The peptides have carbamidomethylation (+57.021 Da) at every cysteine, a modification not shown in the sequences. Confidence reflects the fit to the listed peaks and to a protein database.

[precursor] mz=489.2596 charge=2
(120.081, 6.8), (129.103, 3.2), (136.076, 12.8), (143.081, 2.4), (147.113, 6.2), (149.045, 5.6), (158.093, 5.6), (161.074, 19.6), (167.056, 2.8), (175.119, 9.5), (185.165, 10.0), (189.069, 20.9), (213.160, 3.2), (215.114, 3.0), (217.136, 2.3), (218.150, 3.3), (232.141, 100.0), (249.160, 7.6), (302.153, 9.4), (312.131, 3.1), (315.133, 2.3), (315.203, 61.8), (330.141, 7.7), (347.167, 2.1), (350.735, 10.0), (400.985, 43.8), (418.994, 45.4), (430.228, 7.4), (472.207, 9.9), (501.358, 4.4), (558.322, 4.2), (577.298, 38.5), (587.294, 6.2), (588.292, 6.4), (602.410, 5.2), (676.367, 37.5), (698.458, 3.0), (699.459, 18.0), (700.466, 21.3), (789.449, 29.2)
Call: GMLVFDPAK (very high)
Modified residues: none
Formula: C45H72N10O12S
Monoisotopic mass: 976.5052 Da
Error: -0.6 ppm
Bond coverage: 7 of 8
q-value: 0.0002
Precursor neutral mass: 976.505 Da
Interpreted peaks: {"147.11": "y(1)", "218.15": "y(2)", "315.20": "y(3)", "430.23": "y(4)", "577.30": "y(5)", "676.37": "y(6)", "789.45": "y(7)", "189.07": "b(2)", "302.15": "b(3)", "129.10": "y(1)-H2O", "161.07": "a(2)", "120.08": "F immonium"}

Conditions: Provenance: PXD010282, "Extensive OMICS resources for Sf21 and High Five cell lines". Species in the dataset: Spodoptera frugiperda and Trichoplusia ni. Recorded for this sample: strain: High Five; material: cells; extract: tryptic peptides, high pH reversed-phase prefractionated; method: MaxQuant Andromeda peak list, HCD FTMS. Protease used: trypsin. The peak lists were processed by MaxQuant, which moves fragments of known charge to their 1+ m/z.